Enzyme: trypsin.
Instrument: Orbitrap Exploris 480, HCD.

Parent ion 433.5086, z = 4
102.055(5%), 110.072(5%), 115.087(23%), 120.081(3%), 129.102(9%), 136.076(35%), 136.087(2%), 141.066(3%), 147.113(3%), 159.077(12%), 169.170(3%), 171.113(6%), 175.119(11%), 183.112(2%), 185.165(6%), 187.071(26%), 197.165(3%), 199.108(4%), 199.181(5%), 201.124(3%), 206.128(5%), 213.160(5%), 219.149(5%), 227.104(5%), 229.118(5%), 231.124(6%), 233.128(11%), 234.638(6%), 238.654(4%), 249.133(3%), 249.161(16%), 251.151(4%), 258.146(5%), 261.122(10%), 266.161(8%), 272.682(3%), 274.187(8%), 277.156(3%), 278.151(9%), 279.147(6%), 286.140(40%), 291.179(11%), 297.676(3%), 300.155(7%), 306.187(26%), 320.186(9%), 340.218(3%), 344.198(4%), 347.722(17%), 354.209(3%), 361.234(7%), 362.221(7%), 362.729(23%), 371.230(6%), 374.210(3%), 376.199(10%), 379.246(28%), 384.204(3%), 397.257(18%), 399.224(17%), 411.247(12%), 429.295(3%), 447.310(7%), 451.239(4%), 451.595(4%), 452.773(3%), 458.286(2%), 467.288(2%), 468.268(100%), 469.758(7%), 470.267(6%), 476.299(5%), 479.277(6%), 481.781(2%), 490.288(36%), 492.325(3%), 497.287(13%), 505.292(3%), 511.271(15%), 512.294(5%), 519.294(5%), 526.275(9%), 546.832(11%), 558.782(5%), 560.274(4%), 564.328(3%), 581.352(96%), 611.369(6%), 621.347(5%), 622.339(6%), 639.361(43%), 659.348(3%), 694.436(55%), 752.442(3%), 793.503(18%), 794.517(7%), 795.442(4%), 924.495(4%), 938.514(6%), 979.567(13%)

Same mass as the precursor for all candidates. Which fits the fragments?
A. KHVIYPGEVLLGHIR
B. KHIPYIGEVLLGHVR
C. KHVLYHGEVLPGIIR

Answer: B, KHIPYIGEVLLGHVR. b and y ion matches: 6 for A, 26 for B and 2 for C.

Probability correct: 99%
Annotated peaks: y1 175.119, y2 274.187, y3 411.247, y3++ 206.128, y4 468.268, y4++ 234.638, y5 581.352, y5++ 291.179, y6 694.436, y6++ 347.722, y7 793.503, y7++ 397.257, y9 979.567, y9++ 490.288, y10++ 546.832, y12+++ 451.595, b2 266.161, b3 379.246, b4 476.299, b4++ 238.654, b5 639.361, b5++ 320.186, b6 752.442, b8 938.514, b8++ 469.758, b9++ 519.294, y4-NH3 451.239, y5-NH3 564.328, y8-H2O++ 452.773, b2-NH3 249.133, b3-H2O 361.234, b3-NH3 362.221, b4-H2O 458.286, b5-H2O 621.347, b5-NH3 622.339, a5 611.369, int(GE-CO) 159.077, int(IG) 171.113, int(VL-CO) 185.165, int(GE) 187.071, int(EV-CO) 201.124, int(VL) 213.160, int(EV) 229.118, int(PY-CO) 233.128, int(YI-CO) 249.161, int(HI) 251.151, int(PY) 261.122, int(YI) 277.156, int(GEV) 286.140, int(IGE) 300.155, int(IPY) 374.210, int(IGEV) 399.224, int(PYIGE) 560.274, Imm-E 102.055, Imm-H 110.072, Imm-Y 136.076